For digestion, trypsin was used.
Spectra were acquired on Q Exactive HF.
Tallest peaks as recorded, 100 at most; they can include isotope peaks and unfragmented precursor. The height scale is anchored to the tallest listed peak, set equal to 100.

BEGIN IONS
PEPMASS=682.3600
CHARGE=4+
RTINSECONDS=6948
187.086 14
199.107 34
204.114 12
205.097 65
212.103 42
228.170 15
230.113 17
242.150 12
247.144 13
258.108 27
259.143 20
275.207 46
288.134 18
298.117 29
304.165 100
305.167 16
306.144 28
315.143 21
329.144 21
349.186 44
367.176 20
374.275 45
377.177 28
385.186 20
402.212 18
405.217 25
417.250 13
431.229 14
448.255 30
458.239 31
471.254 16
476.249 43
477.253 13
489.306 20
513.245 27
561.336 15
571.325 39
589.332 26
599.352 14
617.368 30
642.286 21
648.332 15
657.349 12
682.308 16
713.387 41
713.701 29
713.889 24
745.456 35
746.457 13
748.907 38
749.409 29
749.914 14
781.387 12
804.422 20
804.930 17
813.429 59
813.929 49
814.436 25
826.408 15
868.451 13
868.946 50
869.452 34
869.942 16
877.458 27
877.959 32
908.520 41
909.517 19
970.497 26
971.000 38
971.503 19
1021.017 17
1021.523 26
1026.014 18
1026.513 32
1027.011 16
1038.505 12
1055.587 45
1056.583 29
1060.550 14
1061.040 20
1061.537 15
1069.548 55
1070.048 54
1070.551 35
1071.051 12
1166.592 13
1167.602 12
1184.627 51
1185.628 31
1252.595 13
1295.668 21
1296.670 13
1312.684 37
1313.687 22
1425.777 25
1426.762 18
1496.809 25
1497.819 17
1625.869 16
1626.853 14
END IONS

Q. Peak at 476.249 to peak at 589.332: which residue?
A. The gap comes to 113.083. The residue that fits is leucine or isoleucine (L/I), residue mass 113.084.

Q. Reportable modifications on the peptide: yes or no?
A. Modifications to report: none.

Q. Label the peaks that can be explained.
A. 275.207 y_2, 374.275 y_3, 489.306 y_4, 745.456 y_6, 908.520 y_7, 1055.587 y_8, 1184.627 y_9, 1312.684 y_10, 1425.777 y_11, 713.387 y_11^2+, 1496.809 y_12, 748.907 y_12^2+, 813.429 y_13^2+, 877.458 y_14^2+, 970.497 y_15^2+, 1021.017 y_16^2+, 1069.548 y_17^2+, 230.113 b_3, 377.177 b_4, 476.249 b_5, 589.332 b_6, 599.352 y_5-18, 1295.668 y_10-17, 648.332 y_10-17^2+, 804.422 y_13-18^2+, 868.451 y_14-18^2+, 868.946 y_14-17^2+, 1060.550 y_17-18^2+, 1061.040 y_17-17^2+, 212.103 b_3-18, 458.239 b_5-18, 571.325 b_6-18, 349.186 a_4, 448.255 a_5, 561.336 a_6, 199.107 internal-PT, 205.097 internal-GF, 228.170 internal-VK, 242.150 internal-LQ, 247.144 internal-FV, 258.108 internal-QE, 288.134 internal-TW, 304.165 internal-GFV, 306.144 internal-TGF, 315.143 internal-WQ, 329.144 internal-QEA, 367.176 internal-PTW-18, 385.186 internal-PTW, 417.250 internal-GFVI, 471.254 internal-KQDV, 513.245 internal-PTWQ, 642.286 internal-PTWQE, 305.167 internal-GFV M+1, 477.253 b_5 M+1, 713.889 y_11^2+ M+1, 746.457 y_6 M+1, 749.409 y_12^2+ M+1, 749.914 y_12^2+ M+2, 804.930 y_13-18^2+ M+1, 813.929 y_13^2+ M+1, 814.436 y_13^2+ M+2, 869.452 y_14-17^2+ M+1, 877.959 y_14^2+ M+1, 909.517 y_7 M+1, 971.000 y_15^2+ M+1, 971.503 y_15^2+ M+2, 1021.523 y_16^2+ M+1, 1056.583 y_8 M+1, 1061.537 y_17-17^2+ M+1, 1070.048 y_17^2+ M+1, 1070.551 y_17^2+ M+2, 1071.051 y_17^2+ M+3, 1185.628 y_9 M+1, 1296.670 y_10-17 M+1, 1313.687 y_10 M+1, 1497.819 y_12 M+1

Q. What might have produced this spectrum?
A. ATGFVIPTWQEALQEFYKQDVKK
Conf.: confident, 99%
Next best: n/a